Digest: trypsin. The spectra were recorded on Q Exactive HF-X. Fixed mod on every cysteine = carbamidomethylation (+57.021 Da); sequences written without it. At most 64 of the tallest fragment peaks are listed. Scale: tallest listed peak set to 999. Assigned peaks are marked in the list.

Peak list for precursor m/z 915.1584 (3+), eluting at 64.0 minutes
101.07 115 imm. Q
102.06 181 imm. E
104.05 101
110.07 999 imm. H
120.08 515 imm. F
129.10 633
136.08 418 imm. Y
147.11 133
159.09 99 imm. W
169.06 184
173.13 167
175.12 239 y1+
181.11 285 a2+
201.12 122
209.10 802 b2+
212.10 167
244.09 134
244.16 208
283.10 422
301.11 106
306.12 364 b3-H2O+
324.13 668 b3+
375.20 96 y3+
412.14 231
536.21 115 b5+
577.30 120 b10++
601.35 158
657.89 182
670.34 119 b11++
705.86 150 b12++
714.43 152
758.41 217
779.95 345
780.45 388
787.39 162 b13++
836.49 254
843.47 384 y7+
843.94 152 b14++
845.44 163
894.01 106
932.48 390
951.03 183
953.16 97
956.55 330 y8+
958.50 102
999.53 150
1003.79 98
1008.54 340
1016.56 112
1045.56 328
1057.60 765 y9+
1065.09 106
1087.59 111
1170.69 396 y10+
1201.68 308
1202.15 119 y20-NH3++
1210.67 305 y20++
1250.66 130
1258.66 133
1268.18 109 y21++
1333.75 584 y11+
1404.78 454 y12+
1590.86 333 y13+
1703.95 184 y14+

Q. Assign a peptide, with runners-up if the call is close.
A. HADPDFTKKLWAYLTINQLLAER (secure, 99%)

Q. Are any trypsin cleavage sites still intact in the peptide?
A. Count: 2. Location: after K8 and K9.